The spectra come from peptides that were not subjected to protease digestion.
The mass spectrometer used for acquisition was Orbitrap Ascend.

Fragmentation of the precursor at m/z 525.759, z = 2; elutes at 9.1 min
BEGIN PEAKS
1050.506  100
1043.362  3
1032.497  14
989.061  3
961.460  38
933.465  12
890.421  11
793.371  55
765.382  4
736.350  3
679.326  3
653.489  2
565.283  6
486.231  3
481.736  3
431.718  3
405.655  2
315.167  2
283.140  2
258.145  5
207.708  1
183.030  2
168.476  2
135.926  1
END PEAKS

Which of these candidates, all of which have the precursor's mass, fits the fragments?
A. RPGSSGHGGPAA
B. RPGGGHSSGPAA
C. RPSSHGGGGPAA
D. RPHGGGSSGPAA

It is C, RPSSHGGGGPAA. b and y ion matches: 7 for A, 6 for B, 9 for C and 6 for D.

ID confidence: 99%
Peaks accounted for: [(258.145, "y3"), (315.167, "y4"), (486.231, "y7"), (565.283, "b5"), (679.326, "b7"), (736.350, "b8"), (793.371, "b9"), (890.421, "b10"), (961.460, "b11"), (933.465, "a11"), (1050.506, "p"), (283.140, "internal GGPA")]